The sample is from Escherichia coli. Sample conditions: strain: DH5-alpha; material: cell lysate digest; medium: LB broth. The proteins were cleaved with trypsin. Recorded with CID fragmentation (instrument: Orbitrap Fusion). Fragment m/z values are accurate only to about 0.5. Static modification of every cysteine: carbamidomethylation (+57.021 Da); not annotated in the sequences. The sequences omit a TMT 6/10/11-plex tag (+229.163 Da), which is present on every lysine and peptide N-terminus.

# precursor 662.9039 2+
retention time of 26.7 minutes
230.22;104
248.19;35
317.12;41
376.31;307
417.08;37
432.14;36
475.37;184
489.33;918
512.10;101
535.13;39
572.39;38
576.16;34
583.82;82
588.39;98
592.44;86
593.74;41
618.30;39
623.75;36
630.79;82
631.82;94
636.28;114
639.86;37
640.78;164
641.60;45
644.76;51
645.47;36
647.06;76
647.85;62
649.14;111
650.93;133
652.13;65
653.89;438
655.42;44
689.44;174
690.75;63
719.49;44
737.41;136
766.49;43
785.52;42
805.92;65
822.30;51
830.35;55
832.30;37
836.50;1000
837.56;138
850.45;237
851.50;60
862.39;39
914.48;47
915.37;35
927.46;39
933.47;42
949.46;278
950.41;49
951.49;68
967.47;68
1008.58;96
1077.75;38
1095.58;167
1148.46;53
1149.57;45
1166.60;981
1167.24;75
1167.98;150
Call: SGDFTLVK, 99%
Mods: only the fixed ones
Formula: C55[13C]8H103N11[15N]2O17
Precursor error: +9.7 ppm
Matched intensity: 54%
Organism: Escherichia coli
Observed mass: 1323.793 Da
Stretches of unproven order: none
Identified fragments:
317.12 → b1+
376.31 → y1+
475.37 → y2+
489.33 → b3+
588.39 → y3+
618.30 → b4-H2O+
636.28 → b4+
653.89 → prec-H2O++
689.44 → y4+
719.49 → b5-H2O+
737.41 → b5+
836.50 → y5+
837.56 → y5+ isotope
850.45 → b6+
851.50 → b6+ isotope
933.47 → y6-H2O+
949.46 → b7+
950.41 → b7+ isotope
951.49 → y6+
1008.58 → y7+